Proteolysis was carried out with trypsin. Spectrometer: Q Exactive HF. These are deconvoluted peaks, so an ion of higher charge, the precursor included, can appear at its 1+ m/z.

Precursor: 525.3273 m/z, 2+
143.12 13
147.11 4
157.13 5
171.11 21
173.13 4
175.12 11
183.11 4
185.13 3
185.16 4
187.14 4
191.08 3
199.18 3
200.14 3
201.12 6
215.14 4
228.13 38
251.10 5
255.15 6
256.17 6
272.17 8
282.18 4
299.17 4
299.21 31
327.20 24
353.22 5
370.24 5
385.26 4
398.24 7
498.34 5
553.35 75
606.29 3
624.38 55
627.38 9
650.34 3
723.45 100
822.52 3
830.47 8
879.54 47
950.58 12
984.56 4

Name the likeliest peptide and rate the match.
1. VAGVVAPALPR: 99%

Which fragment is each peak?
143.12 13 a2
147.11 4 n/a
157.13 5 AL-CO internal
171.11 21 b2
173.13 4 n/a
175.12 11 y1
183.11 4 n/a
185.13 3 AL internal
185.16 4 n/a
187.14 4 n/a
191.08 3 n/a
199.18 3 n/a
200.14 3 a3
201.12 6 n/a
215.14 4 n/a
228.13 38 b3
251.10 5 n/a
255.15 6 y2-NH3
256.17 6 GVV internal
272.17 8 y2
282.18 4 PAL internal
299.17 4 n/a
299.21 31 a4
327.20 24 b4
353.22 5 APAL internal
370.24 5 n/a
385.26 4 y3
398.24 7 n/a
498.34 5 n/a
553.35 75 y5
606.29 3 n/a
624.38 55 y6
627.38 9 n/a
650.34 3 n/a
723.45 100 y7
822.52 3 y8
830.47 8 n/a
879.54 47 y9
950.58 12 y10
984.56 4 n/a